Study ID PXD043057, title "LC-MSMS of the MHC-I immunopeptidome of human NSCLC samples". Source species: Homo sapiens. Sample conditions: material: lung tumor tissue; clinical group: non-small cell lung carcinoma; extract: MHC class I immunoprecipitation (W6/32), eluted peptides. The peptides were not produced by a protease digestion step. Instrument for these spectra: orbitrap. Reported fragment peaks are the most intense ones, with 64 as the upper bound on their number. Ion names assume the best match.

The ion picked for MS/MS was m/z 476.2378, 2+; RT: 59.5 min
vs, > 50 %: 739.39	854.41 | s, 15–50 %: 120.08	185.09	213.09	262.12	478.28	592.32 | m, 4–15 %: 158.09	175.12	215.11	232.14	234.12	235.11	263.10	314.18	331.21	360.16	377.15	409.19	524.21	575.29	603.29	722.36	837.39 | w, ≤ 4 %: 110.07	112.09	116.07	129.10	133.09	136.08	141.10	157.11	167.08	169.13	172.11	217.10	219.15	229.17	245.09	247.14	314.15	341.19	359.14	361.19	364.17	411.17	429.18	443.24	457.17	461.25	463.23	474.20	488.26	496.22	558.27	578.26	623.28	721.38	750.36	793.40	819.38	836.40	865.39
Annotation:
175.12 → y1+ +R
232.14 → y2+ +G
331.21 → y3+ +V
478.28 → y4+ +F
592.32 → y5+ +N
739.39 → y6+ +F
854.41 → y7+ +D
213.09 → b2+ +PD
360.16 → b3+ +F
474.20 → b4+ +N
157.11 → y1-H2O+
158.09 → y1-NH3+
215.11 → y2-NH3+
314.18 → y3-NH3+
461.25 → y4-NH3+
575.29 → y5-NH3+
722.36 → y6-NH3+
836.40 → y7-H2O+
837.39 → y7-NH3+
457.17 → b4-NH3+
185.09 → a2+
219.15 → internal FV-CO
234.12 → internal FN-CO
235.11 → internal DF-CO
247.14 → internal FV
262.12 → internal FN
263.10 → internal DF
361.19 → internal NFV
377.15 → internal DFN
409.19 → internal FNF
524.21 → internal DFNF
112.09 → imm R-NH3
120.08 → imm F
Candidates:
#1 PDFNFVGR - confident
Calculated mass: 950.4610 Da; Error: +0.0 ppm; Intensity explained: 89%; Bonds covered: 7 of 7; Protein match: KH domain-containing RNA-binding protein QKI (QKI, Q96PU8); Location: 94-101; Species: Homo sapiens; Order not fixed by the main ion series: none